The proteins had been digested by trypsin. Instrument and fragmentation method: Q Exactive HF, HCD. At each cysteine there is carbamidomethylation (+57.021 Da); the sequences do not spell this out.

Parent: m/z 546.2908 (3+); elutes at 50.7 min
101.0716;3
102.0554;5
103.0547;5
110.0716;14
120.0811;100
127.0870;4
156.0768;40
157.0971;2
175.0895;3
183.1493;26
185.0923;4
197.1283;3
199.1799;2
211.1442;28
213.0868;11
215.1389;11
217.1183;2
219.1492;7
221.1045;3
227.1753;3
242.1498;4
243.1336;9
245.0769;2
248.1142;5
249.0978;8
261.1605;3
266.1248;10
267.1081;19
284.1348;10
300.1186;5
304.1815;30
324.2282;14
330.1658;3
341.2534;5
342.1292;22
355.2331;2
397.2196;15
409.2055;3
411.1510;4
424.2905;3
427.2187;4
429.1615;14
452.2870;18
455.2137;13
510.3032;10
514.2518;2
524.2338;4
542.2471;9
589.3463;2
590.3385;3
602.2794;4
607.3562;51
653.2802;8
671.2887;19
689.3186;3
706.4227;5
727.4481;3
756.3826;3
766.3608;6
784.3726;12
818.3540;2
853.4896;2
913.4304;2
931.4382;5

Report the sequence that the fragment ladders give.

The precursor has m/z 546.2908 and charge 3+, which gives a neutral mass of 1635.851 Da.

The y-ion series, read from the C-terminus, with a start of 19.018 (water plus a proton):
y1 156.0768: +137.0590 = H
y2 284.1348: +128.0580 = Q
y3 397.2196: +113.0848 = L/I
y4 510.3032: +113.0836 = L/I
y5 607.3562: +97.0530 = P
y6 706.4227: +99.0665 = V
y7 853.4896: +147.0669 = F
What remains between the final y ion and the whole peptide (MH+)? 783.37 = a gap that this step does not resolve

b series, read from the N-terminus, beginning at a proton (1.007):
b2 243.1336: +242.1263 = a gap that fits E + L/I, or K + N (order open)
b3 330.1658: +87.0322 = S
b4 427.2187: +97.0529 = P
b5 542.2471: +115.0284 = D
b6 671.2887: +129.0416 = E
b7 784.3726: +113.0839 = L/I
b8 931.4382: +147.0656 = F

From these steps alone: [242.1263]SPDELFVPLLQH. Each L may be isoleucine.

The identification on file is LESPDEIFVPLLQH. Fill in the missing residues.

The gap of 242.1263 is LE, calculated 242.127.
Peptide mass: 1635.851 Da (calculated).

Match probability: 0.99
Labelled peaks: 101.0716: Imm-Q, 102.0554: Imm-E, 110.0716: Imm-H, 120.0811: Imm-F, 156.0768: y1, 157.0971: internal SP-CO, 183.1493: internal PL-CO, 185.0923: internal SP, 197.1283: internal VP, 199.1799: internal LL-CO, 211.1442: internal PL, 213.0868: internal PD, 215.1389: a2, 227.1753: internal LL, 242.1498: internal LQ, 243.1336: b2, 245.0769: internal DE, 261.1605: internal IF, 266.1248: y2-H2O, 267.1081: y2-NH3, 284.1348: y2, 300.1186: internal SPD, 304.1815: y5^2, 324.2282: internal PLL, 330.1658: b3, 342.1292: internal PDE, 355.2331: internal LLQ, 397.2196: y3, 409.2055: b4-H2O, 427.2187: b4, 429.1615: internal ESPD, 452.2870: internal PLLQ, 455.2137: internal PDEI, 510.3032: y4, 514.2518: a5, 524.2338: b5-H2O, 542.2471: b5, 602.2794: internal PDEIF, 607.3562: y5, 653.2802: b6-H2O, 671.2887: b6, 706.4227: y6, 766.3608: b7-H2O, 784.3726: b7, 853.4896: y7, 913.4304: b8-H2O, 931.4382: b8